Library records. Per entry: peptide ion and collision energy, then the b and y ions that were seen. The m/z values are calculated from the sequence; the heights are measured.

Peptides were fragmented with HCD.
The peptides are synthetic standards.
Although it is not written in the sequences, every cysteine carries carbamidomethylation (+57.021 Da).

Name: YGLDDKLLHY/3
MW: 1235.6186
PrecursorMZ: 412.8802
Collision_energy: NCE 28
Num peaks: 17
182.081 180 y1
221.092 180 b2
273.158 10 y4++
319.140 400 y2
334.176 40 b3
337.205 110 y5++
394.719 340 y6++
432.224 130 y3
449.203 70 b4
452.232 240 y7++
508.774 180 y8++
528.280 60 b9++
537.285 999 y9++
545.308 130 y4
673.403 40 y5
788.430 60 y6
903.457 160 y7

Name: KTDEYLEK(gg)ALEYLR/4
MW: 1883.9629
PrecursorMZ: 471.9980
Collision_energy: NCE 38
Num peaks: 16
175.119 589 y1
226.137 40 y3++
230.150 50 b2
288.203 430 y2
345.177 140 b3
451.266 999 y3
474.219 340 b4
503.788 60 y7++
580.309 879 y4
637.283 450 b5
693.393 490 y5
750.367 140 b6
764.430 749 y6
879.409 120 b7
1006.568 90 y7
1135.611 40 y8

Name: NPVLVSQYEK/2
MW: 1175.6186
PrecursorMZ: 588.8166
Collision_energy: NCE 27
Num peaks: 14
147.113 150 y1
212.103 240 b2
276.155 40 y2
311.171 490 b3
424.255 200 b4
439.219 80 y3
483.269 20 y8++
523.324 70 b5
531.795 430 y9++
567.277 60 y4
654.309 669 y5
753.378 779 y6
866.462 999 y7
965.530 280 y8

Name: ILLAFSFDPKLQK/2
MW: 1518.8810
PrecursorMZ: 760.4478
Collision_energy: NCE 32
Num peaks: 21
147.113 50 y1
227.175 859 b2
275.171 60 y2
340.259 310 b3
388.255 90 y3
411.297 90 b4
481.769 30 y8++
516.350 20 y4
555.303 100 y9++
558.365 20 b5
590.822 80 y10++
613.403 999 y5
647.364 90 y11++
703.906 30 y12++
728.430 100 y6
875.499 140 y7
907.492 30 b8
962.531 330 y8
1109.599 340 y9
1180.636 270 y10
1293.720 170 y11

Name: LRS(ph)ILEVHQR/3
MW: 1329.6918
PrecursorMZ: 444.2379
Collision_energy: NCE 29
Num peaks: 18
175.119 160 y1
220.622 609 y3++
270.156 370 y4++
270.192 60 b2
303.178 420 y2
334.677 60 y5++
391.219 60 y6++
396.704 30 b6++
437.191 70 b3
440.236 999 y3
514.768 20 b8++
539.305 450 y4
550.275 30 b4
663.359 230 b5
668.347 350 y5
781.432 50 y6
792.402 360 b6
891.470 100 b7

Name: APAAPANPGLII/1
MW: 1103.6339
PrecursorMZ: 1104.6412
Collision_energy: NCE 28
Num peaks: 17
169.097 40 b2
240.134 120 b3
245.186 10 y2
311.171 190 b4
408.224 170 b5
479.261 160 b6
512.344 779 y5
593.304 999 b7
626.387 160 y6
690.357 70 b8
747.378 70 b9
794.477 679 y8
860.462 370 b10
865.514 220 y9
936.551 30 y10
973.547 430 b11
1033.604 50 y11

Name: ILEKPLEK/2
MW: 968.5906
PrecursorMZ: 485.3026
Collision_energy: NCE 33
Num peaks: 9
147.113 160 y1
227.175 589 b2
307.697 90 y5++
356.218 70 b3
428.761 60 y7++
486.292 50 y4
614.387 999 y5
743.430 460 y6
856.514 330 y7